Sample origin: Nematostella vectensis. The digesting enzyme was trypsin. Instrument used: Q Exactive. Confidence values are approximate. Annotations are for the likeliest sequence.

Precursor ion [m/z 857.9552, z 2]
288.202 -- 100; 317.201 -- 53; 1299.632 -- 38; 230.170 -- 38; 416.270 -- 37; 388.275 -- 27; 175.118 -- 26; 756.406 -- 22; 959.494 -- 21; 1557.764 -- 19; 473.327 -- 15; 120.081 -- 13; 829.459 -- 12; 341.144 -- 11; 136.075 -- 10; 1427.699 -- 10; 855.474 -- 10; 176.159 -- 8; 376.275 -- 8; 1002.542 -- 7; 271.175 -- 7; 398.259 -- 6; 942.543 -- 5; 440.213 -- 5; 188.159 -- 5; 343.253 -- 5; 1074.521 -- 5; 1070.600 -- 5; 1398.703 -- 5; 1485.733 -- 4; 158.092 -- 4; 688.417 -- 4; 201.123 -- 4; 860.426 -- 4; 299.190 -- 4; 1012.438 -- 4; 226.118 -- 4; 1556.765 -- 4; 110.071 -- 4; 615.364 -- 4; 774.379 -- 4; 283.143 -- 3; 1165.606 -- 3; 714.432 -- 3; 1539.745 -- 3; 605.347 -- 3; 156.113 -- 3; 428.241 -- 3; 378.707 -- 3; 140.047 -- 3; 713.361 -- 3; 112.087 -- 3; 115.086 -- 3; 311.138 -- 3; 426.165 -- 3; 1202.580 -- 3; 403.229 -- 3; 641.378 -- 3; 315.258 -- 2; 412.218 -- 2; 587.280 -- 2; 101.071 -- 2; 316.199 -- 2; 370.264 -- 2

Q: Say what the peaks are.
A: [(288.202, "y2"), (317.201, "b1"), (1299.632, "y10"), (230.170, "intact tag"), (416.270, "b2"), (388.275, "a2"), (175.118, "y1"), (756.406, "b5"), (959.494, "y7"), (120.081, "imm. F"), (341.144, "int. PQD"), (136.075, "imm. Y"), (1427.699, "b10"), (855.474, "b6"), (1002.542, "b7"), (271.175, "y2-17"), (398.259, "b2-18"), (440.213, "int. VPQD"), (1074.521, "y8"), (1398.703, "y11"), (158.092, "y1-17"), (860.426, "y6"), (226.118, "int. PQ"), (283.143, "int. FY-28"), (1165.606, "b8"), (713.361, "y5"), (112.087, "imm. R-17"), (311.138, "int. FY"), (426.165, "int. YFD"), (1202.580, "y9"), (403.229, "y3"), (641.378, "b4"), (587.280, "int. PQDVF"), (101.071, "imm. Q")]

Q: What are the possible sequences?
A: [TMT6plex]-SVPQDVFYFDLR, probability 0.99

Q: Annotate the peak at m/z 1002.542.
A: Identity of m/z 1002.542: b7 - the first 7 residues (SVPQDVF), charge 1+.